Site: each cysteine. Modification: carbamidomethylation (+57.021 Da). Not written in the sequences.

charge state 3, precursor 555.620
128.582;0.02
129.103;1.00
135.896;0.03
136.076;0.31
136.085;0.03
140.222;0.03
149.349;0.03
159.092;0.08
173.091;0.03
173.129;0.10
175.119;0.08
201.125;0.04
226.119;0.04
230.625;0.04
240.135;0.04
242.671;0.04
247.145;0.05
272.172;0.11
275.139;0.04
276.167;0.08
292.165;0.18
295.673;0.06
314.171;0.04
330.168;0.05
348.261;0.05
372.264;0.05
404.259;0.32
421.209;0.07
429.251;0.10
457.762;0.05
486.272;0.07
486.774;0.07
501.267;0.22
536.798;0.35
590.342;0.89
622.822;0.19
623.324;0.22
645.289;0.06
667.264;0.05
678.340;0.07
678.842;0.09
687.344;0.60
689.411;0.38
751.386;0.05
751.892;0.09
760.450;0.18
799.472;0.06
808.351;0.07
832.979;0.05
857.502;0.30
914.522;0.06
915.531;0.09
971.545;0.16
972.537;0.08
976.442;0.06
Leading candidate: YKEGDTGGPAVWKTR
Est. probability: 99%
Also possible: n/a
PTMs: none; Monoisotopic mass: 1663.8318 Da; Share of listed intensity explained: 72%; Protein match: Interferon regulatory factor 9 (IRF9, Q00978); Residues: 69-83; Taxon: Homo sapiens; Residues the ladder does not order: G4-D5
Peak labels: [(136.076, "immonium Y"), (159.092, "immonium W"), (175.119, "y1"), (226.119, "GPA internal"), (275.139, "b2-NH3"), (276.167, "y2"), (292.165, "b2"), (295.673, "y4²⁺"), (404.259, "y3"), (421.209, "b3"), (429.251, "y7²⁺"), (457.762, "y8²⁺"), (486.272, "y9²⁺"), (486.774, "y9²⁺ iso1"), (501.267, "y14³⁺"), (536.798, "y10²⁺"), (590.342, "y4"), (622.822, "y12²⁺"), (623.324, "y12²⁺ iso1"), (678.340, "y13-H2O²⁺"), (678.842, "y13-NH3²⁺"), (687.344, "y13²⁺"), (689.411, "y5"), (751.386, "y14²⁺"), (751.892, "y14²⁺ iso1"), (760.450, "y6"), (808.351, "b8"), (857.502, "y7"), (914.522, "y8"), (971.545, "y9"), (976.442, "b10")]

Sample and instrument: This sample is of Homo sapiens origin. Peptides were produced with trypsin as the protease. For these spectra the fragmentation method was HCD.